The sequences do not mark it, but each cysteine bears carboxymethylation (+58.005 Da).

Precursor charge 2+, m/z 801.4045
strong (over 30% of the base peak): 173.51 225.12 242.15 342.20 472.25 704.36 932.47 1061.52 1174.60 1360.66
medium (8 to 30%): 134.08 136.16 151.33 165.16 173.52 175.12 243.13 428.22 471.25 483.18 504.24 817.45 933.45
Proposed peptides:
  LQGELEDISIEAER (prob. 0.99)
Modified residues: none
Explained intensity: 67%
Cleavages seen: 8 of 13
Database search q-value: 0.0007
Precursor neutral mass: 1600.794 Da
Order not shown by the fragments: L1-Q2, G3-E4, S9-I10, E11-E13
Ions assigned: {"1360.66": "y12", "1061.52": "y9", "1174.60": "y10", "932.47": "y8", "242.15": "b2", "704.36": "y6", "225.12": "b2-NH3", "175.12": "y1", "817.45": "y7", "471.25": "int LEDI", "428.22": "b4", "504.24": "y4", "243.13": "int EL"}

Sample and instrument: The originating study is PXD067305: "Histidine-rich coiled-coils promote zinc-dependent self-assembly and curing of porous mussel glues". The material is from Mytilus edulis. Digestion enzyme: trypsin. The instrument used was Orbitrap Fusion.